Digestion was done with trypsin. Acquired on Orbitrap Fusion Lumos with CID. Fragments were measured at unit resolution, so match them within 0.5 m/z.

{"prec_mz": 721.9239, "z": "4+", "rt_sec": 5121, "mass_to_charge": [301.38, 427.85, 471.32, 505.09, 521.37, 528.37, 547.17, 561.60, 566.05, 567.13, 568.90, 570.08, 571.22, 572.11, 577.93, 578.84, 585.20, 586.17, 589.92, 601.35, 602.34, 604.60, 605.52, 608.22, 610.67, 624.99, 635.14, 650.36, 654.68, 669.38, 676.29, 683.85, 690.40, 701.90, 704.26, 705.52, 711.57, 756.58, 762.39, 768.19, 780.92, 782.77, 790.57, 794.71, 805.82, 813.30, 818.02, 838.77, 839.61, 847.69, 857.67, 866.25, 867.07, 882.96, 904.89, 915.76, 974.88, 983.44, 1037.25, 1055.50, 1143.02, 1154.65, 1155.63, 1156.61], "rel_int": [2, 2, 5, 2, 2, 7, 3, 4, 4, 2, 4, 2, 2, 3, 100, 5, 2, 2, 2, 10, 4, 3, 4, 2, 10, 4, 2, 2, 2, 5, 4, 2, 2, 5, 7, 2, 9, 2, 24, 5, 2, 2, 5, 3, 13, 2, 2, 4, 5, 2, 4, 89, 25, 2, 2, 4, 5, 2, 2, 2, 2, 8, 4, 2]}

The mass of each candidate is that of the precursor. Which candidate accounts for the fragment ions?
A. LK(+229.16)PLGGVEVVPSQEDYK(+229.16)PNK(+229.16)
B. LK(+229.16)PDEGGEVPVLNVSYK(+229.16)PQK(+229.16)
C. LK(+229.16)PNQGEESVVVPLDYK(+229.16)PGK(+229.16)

The answer is B. Matches (b and y ions) = 5 for A, 25 for B and 6 for C.

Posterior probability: 99%
Fragment matches: [(601.35, "y3"), (711.57, "y8++"), (866.25, "y11++"), (915.76, "y12++"), (610.67, "y12+++"), (805.82, "y18+++"), (471.32, "b2"), (1055.50, "b8"), (1154.65, "b9"), (762.39, "b17+++"), (577.93, "b9++ or y11+++"), (602.34, "y3 M+1"), (1155.63, "b9 M+1")]